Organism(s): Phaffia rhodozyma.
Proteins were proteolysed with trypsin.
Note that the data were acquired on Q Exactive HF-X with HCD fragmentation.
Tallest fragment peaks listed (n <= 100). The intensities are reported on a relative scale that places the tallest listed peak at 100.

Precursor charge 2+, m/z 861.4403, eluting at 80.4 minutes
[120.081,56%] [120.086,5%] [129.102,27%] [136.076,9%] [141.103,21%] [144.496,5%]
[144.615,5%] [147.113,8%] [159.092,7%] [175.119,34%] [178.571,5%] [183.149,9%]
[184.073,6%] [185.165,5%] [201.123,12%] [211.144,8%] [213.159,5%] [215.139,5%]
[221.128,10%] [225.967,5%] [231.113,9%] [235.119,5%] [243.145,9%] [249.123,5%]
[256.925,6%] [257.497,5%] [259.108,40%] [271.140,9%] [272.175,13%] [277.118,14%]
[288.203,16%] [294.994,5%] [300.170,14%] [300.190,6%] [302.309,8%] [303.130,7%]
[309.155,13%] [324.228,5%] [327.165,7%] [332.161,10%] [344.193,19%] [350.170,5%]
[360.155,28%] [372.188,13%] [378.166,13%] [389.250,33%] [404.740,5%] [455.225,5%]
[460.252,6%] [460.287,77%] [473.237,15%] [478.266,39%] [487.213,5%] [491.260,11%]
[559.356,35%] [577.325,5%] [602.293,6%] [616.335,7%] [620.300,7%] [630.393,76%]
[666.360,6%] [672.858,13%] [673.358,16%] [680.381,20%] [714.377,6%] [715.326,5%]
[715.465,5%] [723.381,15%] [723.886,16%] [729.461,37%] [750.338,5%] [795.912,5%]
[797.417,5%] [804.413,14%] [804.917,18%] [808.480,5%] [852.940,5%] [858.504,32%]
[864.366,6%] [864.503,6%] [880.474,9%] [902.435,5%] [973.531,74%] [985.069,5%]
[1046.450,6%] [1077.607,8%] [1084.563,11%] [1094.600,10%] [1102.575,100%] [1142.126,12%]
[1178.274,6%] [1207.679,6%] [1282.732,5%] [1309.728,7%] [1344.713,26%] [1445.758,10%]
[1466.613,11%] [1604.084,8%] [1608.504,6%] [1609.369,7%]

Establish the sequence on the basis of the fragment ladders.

Taking the precursor at m/z 861.4403 with its charge of 2+, we get a neutral mass of 1720.866 Da.

The y series is read from the C-terminus and starts from water plus a proton (19.018):
y1 175.119: +156.101 = R
y2 288.203: +113.084 = L/I
y3 389.250: +101.047 = T
y4 460.287: +71.037 = A
y5 559.356: +99.069 = V
y6 630.393: +71.037 = A
y7 729.461: +99.068 = V
y8 858.504: +129.043 = E
y9 973.531: +115.027 = D
y10 1102.575: +129.044 = E
y 1344.713: +242.138 = a gap that could be E + L/I, or K + N
y 1445.758: +101.045 = T
Between the last y ion and the whole peptide (MH+): 276.12 = a gap that could be E + F

Here is the b series, read from the N-terminus and starting from a proton (1.007):
b2 277.118: +276.111 = a gap that could be E + F
b3 378.166: +101.048 = T
b 620.300: +242.134 = a gap that could be E + L/I, or K + N
b 864.366: +244.066 = a gap that could be D + E

So far the sequence reads <276.111>T<242.134>EDEVAVATLR, with masses in place of the unread parts. L = Leu or Ile.

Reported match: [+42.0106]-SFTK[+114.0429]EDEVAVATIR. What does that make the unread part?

276.111 Da is [+42.0106]-SF, whose residues add up to 276.111.
242.134 Da is K[+114.0429], whose residues add up to 242.138.
The peptide's calculated mass is 1720.863 Da.

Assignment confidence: confident, 99%
Interpreted peaks:
Imm-F	120.081
y1	175.119
internal TI	215.139
a2	249.123
b2-H2O	259.108
b2	277.118
y2	288.203
internal TK[+114.0429]	344.193
a3	350.170
b3-H2O	360.155
internal K[+114.0429]E	372.188
b3	378.166
y3	389.250
internal TK[+114.0429]E-H2O	455.225
y4	460.287
internal TK[+114.0429]E	473.237
y9-H2O^2	478.266
internal K[+114.0429]ED	487.213
internal FTK[+114.0429]	491.260
y5	559.356
b4-H2O	602.293
b4	620.300
y6	630.393
y11^2	672.858
y11^2 isotope	673.358
y12-H2O^2	714.377
y12^2	723.381
y12^2 isotope	723.886
y7	729.461
y8	858.504
b6	864.366
y9	973.531
y10-H2O	1084.563
y10	1102.575
y11	1344.713
y12	1445.758